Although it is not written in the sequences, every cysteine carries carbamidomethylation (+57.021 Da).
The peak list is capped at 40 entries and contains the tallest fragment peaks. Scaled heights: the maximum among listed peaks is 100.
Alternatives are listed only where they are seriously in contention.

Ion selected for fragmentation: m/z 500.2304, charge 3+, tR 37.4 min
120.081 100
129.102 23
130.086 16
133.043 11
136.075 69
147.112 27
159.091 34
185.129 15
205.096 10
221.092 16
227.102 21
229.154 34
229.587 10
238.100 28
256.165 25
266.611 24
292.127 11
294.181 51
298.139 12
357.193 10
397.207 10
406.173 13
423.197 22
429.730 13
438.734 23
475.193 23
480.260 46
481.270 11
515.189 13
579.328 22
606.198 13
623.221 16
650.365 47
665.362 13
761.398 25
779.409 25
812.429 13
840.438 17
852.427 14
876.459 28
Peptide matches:
  YGANCGPEAVWFK 0.99
Modified residues: only the fixed ones
Formula: C69H95N17O19S
Theoretical neutral mass: 1497.6711 Da
Precursor mass error: -1.1 ppm
Explained intensity: 72%
Bonds covered: 10 of 12
Order not fixed by the main ion series: Y1-G2, C5-G6
Annotated peaks: 120.08 = F immonium; 136.08 = Y immonium; 294.18 = y2; 650.37 = y5; 480.26 = y3; 159.09 = W immonium; 876.46 = y7; 147.11 = y1; 779.41 = y6; 761.40 = y6-H2O; 129.10 = y1-H2O; 438.73 = y7²⁺; 579.33 = y4; 227.10 = internal PE; 221.09 = b2; 623.22 = b6; 130.09 = y1-NH3; 606.20 = b6-NH3; 406.17 = b4; 429.73 = y7-H2O²⁺; 298.14 = internal PEA; 292.13 = b3; 133.04 = C(cam) immonium; 397.21 = internal PEAV; 357.19 = internal AVW

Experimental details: The biological source of the sample is Arabidopsis thaliana. Recorded for this sample: strain: Col-0; genotype: wild type; material: thylakoid stroma lamellae fraction. Proteolysis was carried out with trypsin. MS/MS on Q Exactive, fragmentation by HCD.